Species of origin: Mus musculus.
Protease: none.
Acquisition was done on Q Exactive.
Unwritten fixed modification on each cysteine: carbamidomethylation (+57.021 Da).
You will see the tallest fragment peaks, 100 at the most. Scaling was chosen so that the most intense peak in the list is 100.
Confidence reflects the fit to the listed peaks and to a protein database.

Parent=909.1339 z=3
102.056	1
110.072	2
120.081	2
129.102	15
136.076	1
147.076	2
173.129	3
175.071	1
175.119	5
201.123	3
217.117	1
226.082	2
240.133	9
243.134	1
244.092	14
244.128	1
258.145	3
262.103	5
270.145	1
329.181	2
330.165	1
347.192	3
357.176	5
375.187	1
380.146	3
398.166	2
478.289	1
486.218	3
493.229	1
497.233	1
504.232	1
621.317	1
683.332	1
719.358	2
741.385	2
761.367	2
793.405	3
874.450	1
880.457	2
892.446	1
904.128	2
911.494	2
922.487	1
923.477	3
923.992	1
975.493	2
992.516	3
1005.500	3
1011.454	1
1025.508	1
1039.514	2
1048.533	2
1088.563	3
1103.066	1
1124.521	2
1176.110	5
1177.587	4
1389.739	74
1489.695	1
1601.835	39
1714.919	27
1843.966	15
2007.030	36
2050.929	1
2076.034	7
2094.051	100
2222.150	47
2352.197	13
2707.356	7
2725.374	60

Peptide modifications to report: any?
None to report.

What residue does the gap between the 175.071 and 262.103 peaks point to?
Taking the difference yields 87.032, in agreement with serine (S), residue mass 87.032.

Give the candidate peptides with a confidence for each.
SSSLEKSYELPDGQVITIGNERFR (confidence 99%)

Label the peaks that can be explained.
{"imm E": 102.06, "imm F": 120.08, "imm Y": 136.08, "a2": 147.08, "int. SL-CO": 173.13, "b2": 175.07, "y1": 175.12, "int. SL": 201.12, "int. EK-H2O": 240.13, "int. LE": 243.13, "b3-H2O": 244.09, "int. EK": 258.15, "b3": 262.10, "int. SLE": 330.17, "a4": 347.19, "b4-H2O": 357.18, "b4": 375.19, "int. SYE": 380.15, "int. PDGQ": 398.17, "y3": 478.29, "b5-H2O": 486.22, "int. SYEL": 493.23, "b9-H2O++": 497.23, "b5": 504.23, "b7": 719.36, "y7-NH3": 874.45, "y16++": 922.49, "y8-NH3": 975.49, "y8": 992.52, "b9": 1011.45, "y19-NH3++": 1103.07, "y20++": 1176.11, "y14": 1601.84, "y15": 1714.92, "y16": 1843.97, "y17": 2007.03, "y18-H2O": 2076.03, "y18": 2094.05, "y19": 2222.15, "precursor": 2725.37}

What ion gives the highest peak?
Ion: y18. m/z: 2094.051. Corresponds to the last 18 residues (SYELPDGQVITIGNERFR), charge 1+.

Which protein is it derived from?
Actin, cytoplasmic 2 (Actg1, P63260), residues 233 to 256 (not unique: other genes encoding it, 6).

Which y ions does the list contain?
y1, y3, y8, y14, y15, y16, y17, y18, y19 and y20.